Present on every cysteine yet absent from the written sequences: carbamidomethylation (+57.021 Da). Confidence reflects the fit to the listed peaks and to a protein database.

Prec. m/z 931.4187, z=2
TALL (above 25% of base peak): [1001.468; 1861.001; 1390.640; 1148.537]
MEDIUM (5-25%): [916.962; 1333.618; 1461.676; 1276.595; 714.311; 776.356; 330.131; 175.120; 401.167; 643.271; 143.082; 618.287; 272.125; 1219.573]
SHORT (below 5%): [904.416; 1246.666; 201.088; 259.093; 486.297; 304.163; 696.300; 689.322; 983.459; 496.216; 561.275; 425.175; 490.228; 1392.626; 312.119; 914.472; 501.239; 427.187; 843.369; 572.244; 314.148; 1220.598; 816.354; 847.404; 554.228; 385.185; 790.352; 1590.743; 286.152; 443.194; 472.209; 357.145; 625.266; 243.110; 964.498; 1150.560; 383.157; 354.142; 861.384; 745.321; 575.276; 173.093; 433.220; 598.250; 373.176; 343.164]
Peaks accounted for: y1+ = 175.12; y2+ = 304.16; y4+ = 490.23; y6+ = 618.29; y7+ = 689.32; y8+ = 776.36; y10+ = 904.42; y11+ = 1001.47; y11++ = 501.24; y12+ = 1148.54; y13+ = 1219.57; y14+ = 1276.60; y15+ = 1333.62; y16+ = 1390.64; y17+ = 1461.68; b2+ = 143.08; b3+ = 272.13; b4+ = 401.17; b5+ = 472.21; b8+ = 643.27; b9+ = 714.31; b10+ = 861.38; y2-H2O+ = 286.15; y11-H2O+ = 983.46; b4-H2O+ = 383.16; b8-H2O+ = 625.27; b9-H2O+ = 696.30; b10-H2O+ = 843.37; a4+ = 373.18; int(AE-CO) = 173.09; int(AE) = 201.09; int(AGGG) = 243.11; int(EE) = 259.09; int(AEE-H2O) = 312.12; int(AEE) = 330.13
Proposed sequence: AAEEAGGGAFPGASAGAGEER, 99%
PTMs: none | Chemical formula: C76H116N24O31 | Theoretical neutral mass: 1860.8238 Da | Precursor error: -0.5 ppm | Intensity explained: 68% | Bonds covered: 16 of 20 | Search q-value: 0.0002 | Protein: D-inositol 3-phosphate glycosyltransferase (mshA2, A0ABY3Z0W9) | Residues: 107-127 | Observed mass: 1860.823 Da | Stretches of unproven order: G12-A13, G16-A17, G18-E19

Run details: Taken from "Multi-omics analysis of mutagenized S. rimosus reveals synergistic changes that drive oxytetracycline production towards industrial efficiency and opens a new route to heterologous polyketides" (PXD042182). The biological material was derived from Streptomyces rimosus subsp. rimosus. Experimental condition: material: cells. The protease used was trypsin. Instrument used: Q Exactive HF. Fragments with a clear isotope pattern were recalculated as singly charged ions.